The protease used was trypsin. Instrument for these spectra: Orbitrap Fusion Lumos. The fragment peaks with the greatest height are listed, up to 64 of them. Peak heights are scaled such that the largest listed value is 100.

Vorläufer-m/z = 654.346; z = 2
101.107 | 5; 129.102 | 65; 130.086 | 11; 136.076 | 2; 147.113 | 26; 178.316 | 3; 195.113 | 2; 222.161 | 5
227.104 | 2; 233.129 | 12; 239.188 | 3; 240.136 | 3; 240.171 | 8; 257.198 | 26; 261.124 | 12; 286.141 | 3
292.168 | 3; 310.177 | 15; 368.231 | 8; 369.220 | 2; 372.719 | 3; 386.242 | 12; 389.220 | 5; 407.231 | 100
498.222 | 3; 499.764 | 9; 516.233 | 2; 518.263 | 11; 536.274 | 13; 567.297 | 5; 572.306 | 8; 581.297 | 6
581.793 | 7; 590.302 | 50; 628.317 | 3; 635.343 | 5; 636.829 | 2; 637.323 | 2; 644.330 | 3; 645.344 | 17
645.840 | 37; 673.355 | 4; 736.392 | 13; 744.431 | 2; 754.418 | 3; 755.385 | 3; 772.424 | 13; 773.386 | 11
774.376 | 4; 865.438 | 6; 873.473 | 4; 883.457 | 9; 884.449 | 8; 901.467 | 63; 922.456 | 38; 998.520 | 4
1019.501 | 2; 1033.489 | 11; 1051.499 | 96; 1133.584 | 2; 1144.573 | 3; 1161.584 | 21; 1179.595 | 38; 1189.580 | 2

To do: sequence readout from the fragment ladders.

The precursor, m/z 654.346 with charge state 2+, has neutral mass 1306.677 Da.

y ladder (C-terminus first), start = water + proton (19.018):
y1 147.113: +128.095 = K
y2 310.177: +163.064 = Y
y3 407.231: +97.054 = P
y4 536.274: +129.043 = E
y5 635.343: +99.069 = V
y6 736.392: +101.049 = T
y7 865.438: +129.046 = E
y8 922.456: +57.018 = G
y9 1051.499: +129.043 = E
y10 1179.595: +128.096 = K
Difference between MH+ and the last y ion: 128.09 = K

b ladder (N-terminus first), start = proton (1.007):
b2 257.198: +256.191 = a mass that would fit K + K
b3 386.242: +129.044 = E
b? 572.306: +186.064 = a gap that could be W, or A + D, or E + G
b? 673.355: +101.049 = T
b? 772.424: +99.069 = V
b? 901.467: +129.043 = E
b? 998.520: +97.053 = P
b? 1161.584: +163.064 = Y
Interval from the last b ion to the full peptide (MH+ less H2O): 128.09 = K

It matches KKEGETVEPYK, which is 1306.677 Da by calculation.

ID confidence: confident
Peaks accounted for: 101.107 a1 | 129.102 y1-H2O | 130.086 y1-NH3 | 136.076 Y immonium | 147.113 y1 | 227.104 internal-EP | 233.129 internal-PY-CO | 239.188 b2-H2O | 240.171 b2-NH3 | 257.198 b2 | 261.124 internal-PY | 292.168 y2-H2O | 310.177 y2 | 368.231 b3-H2O | 386.242 b3 | 389.220 y3-H2O | 407.231 y3 | 499.764 b9²⁺ | 518.263 y4-H2O | 536.274 y4 | 572.306 b5 | 581.297 b10²⁺ | 581.793 y10-NH3²⁺ | 590.302 y10²⁺ | 635.343 y5 | 645.344 p-H2O²⁺ | 645.840 p-NH3²⁺ | 673.355 b6 | 736.392 y6 | 744.431 a7 | 754.418 b7-H2O | 772.424 b7 | 865.438 y7 | 873.473 a8 | 883.457 b8-H2O | 901.467 b8 | 922.456 y8 | 998.520 b9 | 1033.489 y9-H2O | 1051.499 y9 | 1133.584 a10 | 1161.584 b10 | 1179.595 y10